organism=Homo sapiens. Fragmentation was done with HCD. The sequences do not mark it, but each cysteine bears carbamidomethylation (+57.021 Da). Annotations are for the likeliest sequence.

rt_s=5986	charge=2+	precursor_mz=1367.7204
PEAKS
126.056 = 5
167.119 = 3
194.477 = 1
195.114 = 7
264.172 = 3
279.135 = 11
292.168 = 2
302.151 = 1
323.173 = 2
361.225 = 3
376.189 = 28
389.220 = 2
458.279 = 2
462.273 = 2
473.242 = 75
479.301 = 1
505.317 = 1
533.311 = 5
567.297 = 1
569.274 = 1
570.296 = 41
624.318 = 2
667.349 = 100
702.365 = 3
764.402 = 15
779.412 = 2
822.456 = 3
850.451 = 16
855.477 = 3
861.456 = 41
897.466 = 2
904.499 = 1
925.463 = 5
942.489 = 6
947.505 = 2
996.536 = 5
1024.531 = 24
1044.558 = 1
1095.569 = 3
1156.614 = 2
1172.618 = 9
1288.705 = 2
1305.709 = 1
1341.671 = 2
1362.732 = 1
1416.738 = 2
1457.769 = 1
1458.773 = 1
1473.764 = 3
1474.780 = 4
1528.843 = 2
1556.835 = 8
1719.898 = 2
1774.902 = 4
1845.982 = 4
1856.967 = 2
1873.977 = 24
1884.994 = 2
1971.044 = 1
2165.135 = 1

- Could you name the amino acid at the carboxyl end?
  Y, that is, tyrosine.

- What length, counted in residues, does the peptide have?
  Length: 27 residues.

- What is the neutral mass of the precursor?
  Computed: 2733.426 Da. Method: (m/z − 1.00728) × 2.

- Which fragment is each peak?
  - 279.14: y2
- 376.19: y3
- 473.24: y4
- 570.30: y5
- 667.35: y6
- 764.40: y7
- 861.46: y8
- 1884.99: y18
- 569.27: b6
- 779.41: b8
- 850.45: b9
- 947.51: b10
- 1044.56: b11
- 1172.62: b12
- 1416.74: b14
- 1473.76: b15
- 1774.90: b18
- 1873.98: b19
- 1971.04: b20
- 2165.14: b22
- 822.46: a9
- 1845.98: a19
- 167.12: int. PP-28
- 195.11: int. PP
- 292.17: int. PPP
- 302.15: int. PFG
- 323.17: int. PPQ
- 389.22: int. PPPP
- 462.27: int. PPGPL
- 533.31: int. PPGPLA
- 567.30: int. PPQPF
- 624.32: int. PPQPFG
- 1474.78: b15+i

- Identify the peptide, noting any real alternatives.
  GPYPPGPLAPPQPFGPGFVPPPPPPPY
Posterior probability: 99%
Alternatives: nothing close

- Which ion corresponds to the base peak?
  At m/z 667.349: y6, corresponding to the last 6 residues (PPPPPY), charge 1+.

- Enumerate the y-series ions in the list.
  y2, y3, y4, y5, y6, y7, y8 and y18.

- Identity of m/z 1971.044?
  The peak at m/z 1971.044 is the ion b20, which here means the first 20 residues (GPYPPGPLAPPQPFGPGFVP), charge 1+.

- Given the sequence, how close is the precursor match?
  The computed m/z is 1367.7070; the error is therefore +9.8 ppm.